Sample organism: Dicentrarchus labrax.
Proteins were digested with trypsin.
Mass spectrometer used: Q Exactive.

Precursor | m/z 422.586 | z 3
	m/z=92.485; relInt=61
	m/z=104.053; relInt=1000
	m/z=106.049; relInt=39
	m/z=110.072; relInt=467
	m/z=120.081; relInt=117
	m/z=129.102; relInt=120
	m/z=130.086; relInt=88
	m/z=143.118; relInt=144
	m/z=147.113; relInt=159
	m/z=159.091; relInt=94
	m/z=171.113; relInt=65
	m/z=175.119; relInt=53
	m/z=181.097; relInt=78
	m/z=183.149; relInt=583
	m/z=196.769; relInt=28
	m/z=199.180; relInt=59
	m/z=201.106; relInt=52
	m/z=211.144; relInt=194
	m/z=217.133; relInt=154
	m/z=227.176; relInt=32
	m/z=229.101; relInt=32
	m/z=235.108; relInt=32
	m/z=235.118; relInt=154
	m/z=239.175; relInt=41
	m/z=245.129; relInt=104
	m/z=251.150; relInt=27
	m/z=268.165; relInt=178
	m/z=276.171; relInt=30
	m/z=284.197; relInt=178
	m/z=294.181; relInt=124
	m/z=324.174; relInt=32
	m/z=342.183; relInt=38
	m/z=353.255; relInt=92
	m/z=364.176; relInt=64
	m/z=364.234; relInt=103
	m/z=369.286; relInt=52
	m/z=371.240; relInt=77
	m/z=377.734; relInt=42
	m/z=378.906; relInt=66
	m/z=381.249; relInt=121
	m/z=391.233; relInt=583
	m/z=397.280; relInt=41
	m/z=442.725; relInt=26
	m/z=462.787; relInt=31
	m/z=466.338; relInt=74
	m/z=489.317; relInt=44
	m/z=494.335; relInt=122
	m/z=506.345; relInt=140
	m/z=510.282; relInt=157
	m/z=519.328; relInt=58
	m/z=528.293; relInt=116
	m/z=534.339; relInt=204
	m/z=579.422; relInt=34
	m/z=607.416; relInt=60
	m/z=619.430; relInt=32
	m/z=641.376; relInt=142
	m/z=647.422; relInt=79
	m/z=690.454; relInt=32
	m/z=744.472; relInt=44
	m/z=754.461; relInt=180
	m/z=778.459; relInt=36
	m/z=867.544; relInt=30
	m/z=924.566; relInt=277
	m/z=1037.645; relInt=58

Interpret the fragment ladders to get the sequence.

Converting the precursor at m/z 422.586 (3+) to neutral mass gives 1264.736 Da.

With water plus a proton (19.018) as the starting point, the y ladder from the C-terminus reads:
y1 147.113: +128.095 = K
y2 294.181: +147.068 = F
y3 391.233: +97.052 = P
y4 528.293: +137.060 = H
y5 641.376: +113.083 = L/I
y6 754.461: +113.085 = L/I
y7 867.544: +113.083 = L/I
y8 924.566: +57.022 = G
y9 1037.645: +113.079 = L/I
Subtracting the last y ion from MH+: 228.10 = perhaps D + L/I, or E + V, or M + P, or N + N (order unknown)

Stepping through the b ions from the N-terminus, beginning from a proton (1.007):
b2 229.101: +228.094 = perhaps D + L/I, or E + V, or M + P, or N + N (order unknown)
b3 342.183: +113.082 = L/I

What the steps support is {228.094}LGLLLHPFK; they leave the rest open. Any L could be I.

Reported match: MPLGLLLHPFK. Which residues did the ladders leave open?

MP weighs 228.093, for the gap of 228.094.
Whole peptide: calculated 1264.737 Da, measured 1264.736.

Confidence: confident, 99%
Peak assignments: y1 = 147.113, y2 = 294.181, y3 = 391.233, y4 = 528.293, y5 = 641.376, y6 = 754.461, y6^2+ = 377.734, y7 = 867.544, y8 = 924.566, y8^2+ = 462.787, y9 = 1037.645, y9^2+ = 519.328, y10^3+ = 378.906, b2 = 229.101, b3 = 342.183, y1-H2O = 129.102, y1-NH3 = 130.086, y2-H2O = 276.171, y4-H2O = 510.282, b3-H2O = 324.174, a2 = 201.106, internal LG-CO = 143.118, internal LG = 171.113, internal PL-CO = 183.149, internal LL-CO = 199.180, internal PL = 211.144, internal PF-CO = 217.133, internal LL = 227.176, internal HP = 235.118, internal PF = 245.129, internal LH = 251.150, internal PLG = 268.165, internal LGL = 284.197, internal LLH = 364.234, internal PLGL = 381.249, internal LGLL = 397.280, internal PLGLL = 494.335, internal PLGLLL = 607.416, imm(M) = 104.053, imm(H) = 110.072, imm(F) = 120.081